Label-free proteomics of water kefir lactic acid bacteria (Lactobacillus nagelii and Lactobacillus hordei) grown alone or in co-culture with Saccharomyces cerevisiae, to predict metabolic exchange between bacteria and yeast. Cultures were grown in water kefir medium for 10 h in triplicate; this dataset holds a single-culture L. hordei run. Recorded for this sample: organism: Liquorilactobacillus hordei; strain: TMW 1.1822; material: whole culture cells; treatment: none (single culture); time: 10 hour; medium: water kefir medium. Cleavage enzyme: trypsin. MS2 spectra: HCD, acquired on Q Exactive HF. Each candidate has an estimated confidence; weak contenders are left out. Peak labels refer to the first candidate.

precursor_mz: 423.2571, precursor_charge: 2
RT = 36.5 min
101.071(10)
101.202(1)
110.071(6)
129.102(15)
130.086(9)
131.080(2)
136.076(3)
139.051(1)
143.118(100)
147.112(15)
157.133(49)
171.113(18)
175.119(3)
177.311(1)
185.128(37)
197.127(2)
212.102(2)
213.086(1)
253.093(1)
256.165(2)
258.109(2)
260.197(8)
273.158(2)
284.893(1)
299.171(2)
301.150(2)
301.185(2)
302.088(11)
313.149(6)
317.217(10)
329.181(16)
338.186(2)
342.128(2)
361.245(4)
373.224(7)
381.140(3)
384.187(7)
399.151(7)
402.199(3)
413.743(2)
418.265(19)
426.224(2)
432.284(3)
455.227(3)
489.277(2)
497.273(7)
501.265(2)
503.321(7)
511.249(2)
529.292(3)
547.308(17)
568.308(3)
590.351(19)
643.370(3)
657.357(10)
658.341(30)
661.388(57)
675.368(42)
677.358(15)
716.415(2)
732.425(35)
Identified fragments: 147.11 [y1+], 260.20 [y2+], 361.25 [y3+], 432.28 [y4+], 503.32 [y5+], 590.35 [y6+], 661.39 [y7+], 732.43 [y8+], 185.13 [b2+], 256.17 [b3+], 129.10 [y1-H2O+], 130.09 [y1-NH3+], 568.31 [b7-H2O+], 157.13 [a2+], 301.15 [int. AASA]
Rank 1: LAASAATIK
Confidence in the match: very high, 99%
Also possible: none in contention
PTMs: none
Elemental formula: C37H68N10O12
Mass error: -2.6 ppm
Matched intensity: 40%
Cleavages seen: 8 of 8
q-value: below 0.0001
Protein: L-lactate dehydrogenase (BSQ49_00225, A0A3S6QR08)
Residues: 291-299
Species: Liquorilactobacillus hordei
Another precursor seems to contribute: GLQETGLK [z=2] - 171.11 [b2+], 299.17 [b3+], 317.22 [y3+], 418.27 [y4+], 547.31 [y5+], 675.37 [y6+]